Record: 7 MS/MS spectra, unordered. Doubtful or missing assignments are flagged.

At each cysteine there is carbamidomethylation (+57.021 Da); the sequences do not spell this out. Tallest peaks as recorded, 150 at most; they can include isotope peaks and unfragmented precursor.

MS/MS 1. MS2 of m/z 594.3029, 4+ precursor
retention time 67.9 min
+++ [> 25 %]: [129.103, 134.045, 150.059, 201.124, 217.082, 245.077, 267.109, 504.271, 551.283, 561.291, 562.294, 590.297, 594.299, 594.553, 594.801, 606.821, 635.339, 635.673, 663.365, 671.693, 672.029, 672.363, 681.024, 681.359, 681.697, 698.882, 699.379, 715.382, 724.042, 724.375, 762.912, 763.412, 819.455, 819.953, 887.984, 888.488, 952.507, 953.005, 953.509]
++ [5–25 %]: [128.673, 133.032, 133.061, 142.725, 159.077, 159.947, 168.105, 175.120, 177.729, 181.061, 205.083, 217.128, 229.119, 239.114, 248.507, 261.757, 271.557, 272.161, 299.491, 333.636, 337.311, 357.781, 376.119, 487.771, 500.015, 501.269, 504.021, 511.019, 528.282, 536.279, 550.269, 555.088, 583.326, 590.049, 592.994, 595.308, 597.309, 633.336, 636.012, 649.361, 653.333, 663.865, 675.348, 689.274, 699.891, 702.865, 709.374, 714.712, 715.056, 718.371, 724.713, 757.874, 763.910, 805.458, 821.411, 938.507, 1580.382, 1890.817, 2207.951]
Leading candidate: DAELESRRAALLAQLHEHEAD
P(correct): 90%
Lower-ranked matches: nothing close
Backbone bonds with an ion: 10 of 20 | From protein: Pre-mRNA-processing factor 40 homolog A isoform X1 (LOC113497376, A0A7E5VX70) | Species: Trichoplusia ni
Assigned peaks: b18+++ iso1 (681.359), b17++ iso1 (953.005), b13++ (698.882), b14++ (762.912), b18+++ (681.024), b17++ (952.507), b17++ iso2 (953.509), b17+++ iso1 (635.673), b19+++ iso1 (724.375), b11++ (606.821), b16++ (887.984), b17+++ (635.339), b15++ (819.455), b19+++ (724.042), b12++ (663.365), b18+++ iso2 (681.697), precursor++++ iso1 (594.553), b13++ iso1 (699.379), precursor++++ (594.299), y1 (134.045), b14++ iso1 (763.412), b15++ iso1 (819.953), precursor++++ iso2 (594.801), b16++ iso1 (888.488), precursor-NH3++++ iso1 (590.297), b14++ iso2 (763.910), b12++ iso1 (663.865), precursor-NH3++++ (590.049), b17+++ iso2 (636.012), b19+++ iso2 (724.713), y2 (205.083), a2 (159.077)

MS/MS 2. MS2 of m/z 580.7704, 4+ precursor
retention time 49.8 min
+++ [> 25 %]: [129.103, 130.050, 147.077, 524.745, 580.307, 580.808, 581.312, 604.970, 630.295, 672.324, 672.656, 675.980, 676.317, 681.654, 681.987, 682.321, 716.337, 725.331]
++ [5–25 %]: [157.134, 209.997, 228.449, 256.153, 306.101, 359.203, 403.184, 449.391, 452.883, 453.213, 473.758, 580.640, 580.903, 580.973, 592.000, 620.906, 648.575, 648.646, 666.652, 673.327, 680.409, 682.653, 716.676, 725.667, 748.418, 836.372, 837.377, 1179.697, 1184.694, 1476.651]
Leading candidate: DDFRRDKDGPGPQWRSEMQ
P(correct): 90%
Lower-ranked matches: nothing close
Backbone bonds with an ion: 7 of 18 | From protein: Protein PRRC2C-like (LOC113493000, A0A7E5VE28) | Species: Trichoplusia ni
Assigned peaks: b17+++ iso1 (681.987), b17+++ (681.654), b17+++ iso2 (682.321), y1 (147.077), y1-NH3 (130.050), b5-H2O (672.324), b8++ (524.745), b11++ (630.295), b18+++ (725.331), b17+++ iso3 (682.653), b6++ (403.184), b18+++ iso1 (725.667), y6 (836.372), b12+++ (452.883), b5-H2O iso1 (673.327), y6 iso1 (837.377), b12+++ iso1 (453.213)

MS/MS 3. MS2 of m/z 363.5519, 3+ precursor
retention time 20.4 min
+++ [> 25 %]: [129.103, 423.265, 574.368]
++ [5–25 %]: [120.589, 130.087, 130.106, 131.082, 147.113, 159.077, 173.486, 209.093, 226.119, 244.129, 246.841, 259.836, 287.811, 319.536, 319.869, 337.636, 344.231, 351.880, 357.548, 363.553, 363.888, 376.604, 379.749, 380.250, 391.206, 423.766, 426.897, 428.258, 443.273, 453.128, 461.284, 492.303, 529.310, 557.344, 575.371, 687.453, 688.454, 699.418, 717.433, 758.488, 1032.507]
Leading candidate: DKSAIIRSAK
P(correct): 99%
Lower-ranked matches: nothing close
Backbone bonds with an ion: 6 of 9 | From protein: Arginine-glutamic acid dipeptide repeats protein (LOC113502148, A0A7E5WF69) | Species: Trichoplusia ni
Assigned peaks: y1-H2O (129.103), y8++ (423.265), y5 (574.368), y8++ iso1 (423.766), int(SA-CO) (131.082), y6 (687.453), y1 (147.113), precursor+++ (363.553), y6++ (344.231), b2-H2O (226.119), y1-NH3 (130.087), y4 (461.284), int(SA) (159.077), y7 (758.488), y5 iso1 (575.371), y7++ (379.749), precursor-H2O+++ (357.548), y4-H2O (443.273), precursor+++ iso1 (363.888), y1-H2O iso1 (130.106), y6 iso1 (688.454), b2 (244.129), y5-NH3 (557.344), y7++ iso1 (380.250)

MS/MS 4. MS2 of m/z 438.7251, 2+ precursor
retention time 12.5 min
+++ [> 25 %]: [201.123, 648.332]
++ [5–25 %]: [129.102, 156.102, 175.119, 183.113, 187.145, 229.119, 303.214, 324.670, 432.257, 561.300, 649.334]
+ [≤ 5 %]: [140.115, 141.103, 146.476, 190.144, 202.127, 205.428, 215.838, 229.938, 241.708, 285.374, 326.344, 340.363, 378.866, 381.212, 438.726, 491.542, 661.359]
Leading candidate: DISEEKR
P(correct): 85%
Lower-ranked matches: DLSEEKR (15%)
Backbone bonds with an ion: 6 of 6
Assigned peaks (top candidate): a2 (201.123), y5 (648.332), y5 iso1 (649.334), y2 (303.214), y5++ (324.670), y3 (432.257), y1 (175.119), y4 (561.300), b2 (229.119), a2 iso1 (202.127), precursor++ (438.726), y6++ (381.212)

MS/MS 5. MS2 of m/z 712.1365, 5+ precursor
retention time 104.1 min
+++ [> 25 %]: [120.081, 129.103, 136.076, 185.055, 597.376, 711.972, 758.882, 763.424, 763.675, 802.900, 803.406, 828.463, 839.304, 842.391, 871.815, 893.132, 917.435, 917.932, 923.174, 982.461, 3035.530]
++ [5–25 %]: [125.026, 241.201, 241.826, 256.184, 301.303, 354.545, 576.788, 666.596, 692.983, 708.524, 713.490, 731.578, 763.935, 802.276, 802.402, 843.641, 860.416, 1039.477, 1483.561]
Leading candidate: DVRLIFSNCEVFNEDDSPVGRAGHNMRQFF
P(correct): 60%
Lower-ranked matches: nothing close
Assigned peaks: immonium F (120.081), y16++ (917.435), y13++ (758.882), y14++ iso1 (802.900), b5 (597.376), y14++ iso2 (803.406), y16++ iso1 (917.932), y6 (842.391), y14++ (802.402), b27+++ (1039.477), precursor-H2O^5 (708.524), y18+++ (692.983)

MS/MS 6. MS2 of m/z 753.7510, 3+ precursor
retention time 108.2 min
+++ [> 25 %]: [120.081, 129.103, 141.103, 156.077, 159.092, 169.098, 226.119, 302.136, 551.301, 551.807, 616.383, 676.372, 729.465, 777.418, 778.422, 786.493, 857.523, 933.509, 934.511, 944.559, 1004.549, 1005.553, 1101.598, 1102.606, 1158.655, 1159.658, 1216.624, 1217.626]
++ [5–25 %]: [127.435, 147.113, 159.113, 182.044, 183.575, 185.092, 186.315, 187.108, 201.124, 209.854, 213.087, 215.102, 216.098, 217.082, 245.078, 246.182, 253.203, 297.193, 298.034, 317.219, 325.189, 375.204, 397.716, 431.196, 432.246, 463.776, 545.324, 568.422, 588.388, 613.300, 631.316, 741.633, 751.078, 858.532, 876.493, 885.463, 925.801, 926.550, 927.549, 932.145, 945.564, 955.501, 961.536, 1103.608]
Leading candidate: unassigned

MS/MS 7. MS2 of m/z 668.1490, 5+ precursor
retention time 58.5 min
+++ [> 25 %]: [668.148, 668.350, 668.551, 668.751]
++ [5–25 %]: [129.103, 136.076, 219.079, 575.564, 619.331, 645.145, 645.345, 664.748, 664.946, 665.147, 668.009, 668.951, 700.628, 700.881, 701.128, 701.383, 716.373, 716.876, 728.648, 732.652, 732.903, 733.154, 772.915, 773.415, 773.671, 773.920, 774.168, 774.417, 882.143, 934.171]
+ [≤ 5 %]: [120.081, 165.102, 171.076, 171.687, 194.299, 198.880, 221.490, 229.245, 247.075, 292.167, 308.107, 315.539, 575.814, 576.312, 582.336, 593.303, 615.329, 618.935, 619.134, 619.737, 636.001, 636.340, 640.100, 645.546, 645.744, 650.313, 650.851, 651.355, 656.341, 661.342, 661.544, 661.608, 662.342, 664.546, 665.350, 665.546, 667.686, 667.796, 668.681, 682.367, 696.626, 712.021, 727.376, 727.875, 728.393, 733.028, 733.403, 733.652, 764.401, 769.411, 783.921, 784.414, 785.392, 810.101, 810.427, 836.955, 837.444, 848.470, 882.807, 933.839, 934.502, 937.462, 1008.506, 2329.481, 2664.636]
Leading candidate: DMYKGVSKEQRDKVQLMAAERKARQELE
P(correct): 90%
Lower-ranked matches: nothing close
Backbone bonds with an ion: 9 of 27 | From protein: E3 ubiquitin protein ligase (LOC113491748, A0A7E5V8V6) | Species: Trichoplusia ni
Assigned peaks: precursor^5 iso1 (668.350), precursor^5 iso2 (668.551), precursor^5 iso3 (668.751), precursor^5 (668.148), y12++ (716.373), y13++ iso1 (773.415), precursor-NH3^5 iso1 (664.946), y13++ iso2 (773.920), precursor-NH3^5 iso2 (665.147), y13++ (772.915), immonium Y (136.076), y12++ iso1 (716.876), a2 (219.079), precursor-NH3^5 (664.748), y27^5 iso1 (645.345), y13++ iso3 (774.417), y24+++ iso1 (934.171), y26^5 iso2 (619.331), y27^5 (645.145), y11++ (650.851), b2 (247.075), y24+++ iso2 (934.502), y27^5 iso2 (645.546), precursor-NH3^5 iso3 (665.350), y24+++ (933.839), b16+++ (636.001), y6-H2O (727.376), y5-H2O (656.341), y26^5 iso1 (619.134), y11++ iso1 (651.355), y26^5 (618.935), precursor-H2O^5 (664.546), y27^5 iso3 (645.744), y20+++ (810.101), y13-NH3++ (764.401), b16+++ iso1 (636.340), y14++ (836.955), y10++ (615.329)

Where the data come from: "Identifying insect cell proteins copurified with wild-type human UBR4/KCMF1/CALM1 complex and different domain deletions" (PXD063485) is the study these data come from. Sample: Trichoplusia ni. Experimental condition: strain: High Five cells; material: purified recombinant human UBR4/KCMF1/CALM1 complex with copurified insect proteins; extract: HisTrap affinity and size-exclusion purification. The proteins were cleaved with Asp-N. Setup: Orbitrap Exploris 480, HCD.